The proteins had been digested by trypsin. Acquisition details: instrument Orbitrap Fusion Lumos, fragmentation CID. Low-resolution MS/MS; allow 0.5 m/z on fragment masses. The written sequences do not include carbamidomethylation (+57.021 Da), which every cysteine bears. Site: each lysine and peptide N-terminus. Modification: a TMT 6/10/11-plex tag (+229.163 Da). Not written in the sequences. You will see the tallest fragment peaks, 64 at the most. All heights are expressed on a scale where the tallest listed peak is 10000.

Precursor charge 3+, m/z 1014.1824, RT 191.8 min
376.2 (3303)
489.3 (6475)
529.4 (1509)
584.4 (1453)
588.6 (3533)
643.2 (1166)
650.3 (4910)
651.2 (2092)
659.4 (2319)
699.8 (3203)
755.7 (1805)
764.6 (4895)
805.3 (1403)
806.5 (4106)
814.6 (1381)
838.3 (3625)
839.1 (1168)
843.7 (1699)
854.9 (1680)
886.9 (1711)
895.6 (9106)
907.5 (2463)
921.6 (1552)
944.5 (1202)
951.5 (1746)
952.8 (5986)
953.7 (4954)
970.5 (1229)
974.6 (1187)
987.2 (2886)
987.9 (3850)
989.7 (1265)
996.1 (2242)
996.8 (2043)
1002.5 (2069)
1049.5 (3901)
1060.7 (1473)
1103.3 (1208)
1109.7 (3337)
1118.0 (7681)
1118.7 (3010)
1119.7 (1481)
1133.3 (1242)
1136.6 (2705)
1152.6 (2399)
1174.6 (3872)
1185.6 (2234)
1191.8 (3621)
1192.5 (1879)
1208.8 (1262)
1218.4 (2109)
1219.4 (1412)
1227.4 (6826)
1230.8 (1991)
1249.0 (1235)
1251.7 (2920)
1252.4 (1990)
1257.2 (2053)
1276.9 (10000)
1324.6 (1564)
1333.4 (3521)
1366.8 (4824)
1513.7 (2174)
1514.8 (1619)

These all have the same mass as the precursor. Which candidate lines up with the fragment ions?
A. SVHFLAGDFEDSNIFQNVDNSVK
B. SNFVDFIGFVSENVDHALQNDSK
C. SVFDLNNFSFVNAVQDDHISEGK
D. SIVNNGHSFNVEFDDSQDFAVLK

Which one? D, SIVNNGHSFNVEFDDSQDFAVLK. Matches among the b and y ions: 3 for A, 5 for B, 3 for C and 30 for D.

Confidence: 99%
Labelled peaks: 376.2 y1 | 489.3 y2 | 529.4 b3 | 588.6 y3 | 643.2 b4 | 650.3 b10^2 | 659.4 y4 | 699.8 b11^2 | 764.6 b12^2 | 806.5 y5 | 814.6 b6 | 838.3 b13^2 or y20^3 | 895.6 b14^2 | 921.6 y6 | 951.5 b7 | 952.8 b15^2 | 996.8 b16^2 | 1002.5 y15^2 | 1049.5 y7 | 1060.7 b17^2 | 1118.0 b18^2 | 1136.6 y8 | 1185.6 b9 | 1191.8 b19^2 | 1227.4 b20^2 | 1251.7 y9 | 1276.9 b21^2 | 1333.4 b22^2 | 1366.8 y10 | 1513.7 y11 | 1514.8 y11 iso1